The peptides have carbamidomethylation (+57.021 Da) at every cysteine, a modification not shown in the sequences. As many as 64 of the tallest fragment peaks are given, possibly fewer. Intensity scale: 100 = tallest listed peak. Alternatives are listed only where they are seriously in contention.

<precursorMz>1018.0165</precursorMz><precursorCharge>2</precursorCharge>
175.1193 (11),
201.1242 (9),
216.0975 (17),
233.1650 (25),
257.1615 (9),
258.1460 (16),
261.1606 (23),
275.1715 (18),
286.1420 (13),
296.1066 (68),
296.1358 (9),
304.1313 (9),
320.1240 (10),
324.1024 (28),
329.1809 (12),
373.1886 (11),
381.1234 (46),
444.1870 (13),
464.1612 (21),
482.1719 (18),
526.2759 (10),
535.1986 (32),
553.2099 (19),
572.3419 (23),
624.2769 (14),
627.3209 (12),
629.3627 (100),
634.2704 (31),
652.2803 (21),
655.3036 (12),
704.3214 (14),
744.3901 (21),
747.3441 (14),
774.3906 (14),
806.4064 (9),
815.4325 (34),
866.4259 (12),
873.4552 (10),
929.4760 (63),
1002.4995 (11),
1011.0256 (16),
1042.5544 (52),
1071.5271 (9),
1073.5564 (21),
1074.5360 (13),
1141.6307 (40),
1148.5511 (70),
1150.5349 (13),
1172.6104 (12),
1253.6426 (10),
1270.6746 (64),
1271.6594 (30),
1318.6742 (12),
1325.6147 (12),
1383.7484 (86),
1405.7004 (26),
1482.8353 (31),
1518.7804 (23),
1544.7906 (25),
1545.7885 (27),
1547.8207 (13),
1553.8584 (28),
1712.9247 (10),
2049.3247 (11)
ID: CYGTAVLEVLNADGPSIQK (near certain)
Modified residues: only the fixed ones; Elemental formula: C88H143N23O30S; Theoretical neutral mass: 2034.0092 Da; Error: +4.5 ppm; Precursor neutral mass: 2034.018 Da; Stretches of unproven order: C1-Y2, P15-I17, Q18-K19
Peak identities:
175.1193 (11) [?],
201.1242 (9) [int. SI],
216.0975 (17) [?],
233.1650 (25) [?],
257.1615 (9) [y2-H2O],
258.1460 (16) [y2-NH3],
261.1606 (23) [?],
275.1715 (18) [y2],
286.1420 (13) [?],
296.1066 (68) [a2],
296.1358 (9) [?],
304.1313 (9) [?],
320.1240 (10) [?],
324.1024 (28) [b2],
329.1809 (12) [int. SIQ],
373.1886 (11) [?],
381.1234 (46) [b3],
444.1870 (13) [?],
464.1612 (21) [b4-H2O],
482.1719 (18) [b4],
526.2759 (10) [?],
535.1986 (32) [b5-H2O],
553.2099 (19) [b5],
572.3419 (23) [y5],
624.2769 (14) [?],
627.3209 (12) [y12-NH3^2+],
629.3627 (100) [y6],
634.2704 (31) [b6-H2O],
652.2803 (21) [b6],
655.3036 (12) [?],
704.3214 (14) [?],
744.3901 (21) [y7],
747.3441 (14) [b7-H2O],
774.3906 (14) [?],
806.4064 (9) [?],
815.4325 (34) [y8],
866.4259 (12) [?],
873.4552 (10) [?],
929.4760 (63) [y9],
1002.4995 (11) [?],
1011.0256 (16) [?],
1042.5544 (52) [y10],
1071.5271 (9) [?],
1073.5564 (21) [?],
1074.5360 (13) [?],
1141.6307 (40) [y11],
1148.5511 (70) [?],
1150.5349 (13) [?],
1172.6104 (12) [?],
1253.6426 (10) [y12-NH3],
1270.6746 (64) [y12],
1271.6594 (30) [?],
1318.6742 (12) [?],
1325.6147 (12) [?],
1383.7484 (86) [y13],
1405.7004 (26) [?],
1482.8353 (31) [y14],
1518.7804 (23) [?],
1544.7906 (25) [?],
1545.7885 (27) [?],
1547.8207 (13) [?],
1553.8584 (28) [y15],
1712.9247 (10) [?],
2049.3247 (11) [?]

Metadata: For digestion, trypsin was used. Fragmented by HCD.